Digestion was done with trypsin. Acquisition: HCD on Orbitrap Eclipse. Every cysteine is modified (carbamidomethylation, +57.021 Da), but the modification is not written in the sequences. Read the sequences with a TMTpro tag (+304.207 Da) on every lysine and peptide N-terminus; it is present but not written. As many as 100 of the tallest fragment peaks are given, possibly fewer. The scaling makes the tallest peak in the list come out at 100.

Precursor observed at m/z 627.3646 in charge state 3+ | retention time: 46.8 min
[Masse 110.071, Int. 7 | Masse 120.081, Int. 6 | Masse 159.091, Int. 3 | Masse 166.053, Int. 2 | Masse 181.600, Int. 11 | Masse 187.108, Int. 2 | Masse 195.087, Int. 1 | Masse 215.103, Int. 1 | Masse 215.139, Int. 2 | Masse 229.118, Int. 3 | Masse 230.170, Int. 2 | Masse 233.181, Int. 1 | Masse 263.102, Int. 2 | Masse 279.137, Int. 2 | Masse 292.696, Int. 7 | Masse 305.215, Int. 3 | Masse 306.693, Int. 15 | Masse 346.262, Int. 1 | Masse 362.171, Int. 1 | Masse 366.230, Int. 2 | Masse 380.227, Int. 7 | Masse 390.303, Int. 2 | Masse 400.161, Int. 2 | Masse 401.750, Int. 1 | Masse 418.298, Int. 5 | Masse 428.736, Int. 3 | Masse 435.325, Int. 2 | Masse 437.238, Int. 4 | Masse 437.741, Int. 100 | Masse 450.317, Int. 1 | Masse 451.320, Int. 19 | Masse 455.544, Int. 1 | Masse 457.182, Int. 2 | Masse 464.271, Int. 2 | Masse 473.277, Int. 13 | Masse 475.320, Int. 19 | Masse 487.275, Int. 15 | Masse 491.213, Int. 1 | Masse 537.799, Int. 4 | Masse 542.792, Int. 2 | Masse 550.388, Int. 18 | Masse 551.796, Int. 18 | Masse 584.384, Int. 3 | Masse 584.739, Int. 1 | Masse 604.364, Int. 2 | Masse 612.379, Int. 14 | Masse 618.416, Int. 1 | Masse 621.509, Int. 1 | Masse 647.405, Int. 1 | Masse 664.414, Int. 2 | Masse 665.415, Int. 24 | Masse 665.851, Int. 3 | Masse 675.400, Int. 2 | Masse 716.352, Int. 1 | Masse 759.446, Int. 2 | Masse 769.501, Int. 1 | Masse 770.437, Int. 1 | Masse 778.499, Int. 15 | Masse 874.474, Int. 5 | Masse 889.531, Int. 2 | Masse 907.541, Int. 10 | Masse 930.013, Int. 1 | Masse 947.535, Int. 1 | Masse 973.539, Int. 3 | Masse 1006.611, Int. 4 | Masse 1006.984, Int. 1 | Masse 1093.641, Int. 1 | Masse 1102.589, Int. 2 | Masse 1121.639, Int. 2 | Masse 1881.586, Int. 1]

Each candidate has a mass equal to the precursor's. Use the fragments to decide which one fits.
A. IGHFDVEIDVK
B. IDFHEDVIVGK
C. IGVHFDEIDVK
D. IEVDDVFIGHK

A, which is IGHFDVEIDVK. Series b and y, matched ions: 20 for A, 2 for B, 12 for C and 2 for D.

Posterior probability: 0.99
Peak labels: H immonium = 110.071 | F immonium = 120.081 | internal-DV-CO = 187.108 | internal-GH = 195.087 | internal-DV = 215.103 | internal-VE = 229.118 | internal-FD = 263.102 | intact tag = 305.215 | b3++ = 306.693 | internal-FDV = 362.171 | b4++ = 380.227 | a1 = 390.303 | internal-HFD = 400.161 | b1 = 418.298 | b5-H2O++ = 428.736 | b5++ = 437.741 | y1 = 451.320 | internal-GHFD = 457.182 | b2 = 475.320 | b6++ = 487.275 | internal-FDVE = 491.213 | b7-H2O++ = 542.792 | y2 = 550.388 | b7++ = 551.796 | a3 = 584.384 | b3 = 612.379 | y3-H2O = 647.405 | y3 = 665.415 | b9++ = 665.851 | b4 = 759.446 | y4 = 778.499 | b5 = 874.474 | y5-H2O = 889.531 | y5 = 907.541 | b6 = 973.539 | y6 = 1006.611 | b7 = 1102.589 | y7 = 1121.639